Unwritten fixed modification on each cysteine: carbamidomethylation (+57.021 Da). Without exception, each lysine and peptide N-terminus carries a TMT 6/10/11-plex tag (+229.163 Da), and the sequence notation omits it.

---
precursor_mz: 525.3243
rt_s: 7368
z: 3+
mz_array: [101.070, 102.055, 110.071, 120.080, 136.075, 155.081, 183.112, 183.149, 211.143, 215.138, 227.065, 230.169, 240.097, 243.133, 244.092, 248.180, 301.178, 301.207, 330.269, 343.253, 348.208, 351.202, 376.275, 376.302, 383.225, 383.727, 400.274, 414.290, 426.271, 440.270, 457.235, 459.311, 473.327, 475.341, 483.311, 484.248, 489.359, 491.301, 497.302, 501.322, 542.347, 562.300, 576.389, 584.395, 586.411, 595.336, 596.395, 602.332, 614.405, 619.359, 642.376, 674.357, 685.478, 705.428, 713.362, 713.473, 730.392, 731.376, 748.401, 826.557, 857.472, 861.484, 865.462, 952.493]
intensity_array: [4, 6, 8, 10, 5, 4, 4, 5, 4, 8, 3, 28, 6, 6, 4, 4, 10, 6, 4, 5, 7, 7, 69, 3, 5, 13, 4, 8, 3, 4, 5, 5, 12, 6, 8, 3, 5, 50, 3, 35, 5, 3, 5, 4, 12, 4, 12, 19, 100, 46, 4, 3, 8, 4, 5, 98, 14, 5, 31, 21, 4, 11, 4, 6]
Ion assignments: y1+ +K 376.275 | y2+ +D 491.301 | y3+ +Q 619.359 | y4+ +E 748.401 | y5+ +L 861.484 | b1+ +A 301.207 | b2+ +L 414.290 | b3+ +S 501.322 | b4+ +L 614.405 | b5+ +V 713.473 | b6+ +L 826.557 | y3-NH3+ 602.332 | y3-H2O++ 301.178 | y4-H2O+ 730.392 | y4-NH3+ 731.376 | b3-H2O+ 483.311 | b4-H2O+ 596.395 | a3+ 473.327 | a4+ 586.411 | a5+ 685.478 | internal-LE-CO 215.138 | internal-LE 243.133 | internal-QD 244.092 | imm. Q 101.070 | imm. E 102.055 | cleaved tag 230.169
Sequence: ALSLVLEQDK (confident)
Mass error: +1.2 ppm
Intensity explained: 77%
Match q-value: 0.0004
Species: Felis catus
Residues whose order the peaks leave open: none

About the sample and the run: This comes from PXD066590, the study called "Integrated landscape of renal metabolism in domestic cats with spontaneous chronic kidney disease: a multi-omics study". This one is from Felis catus. Sample details: material: kidney cortex. Cleaved with trypsin. Data acquired on Orbitrap Fusion Lumos.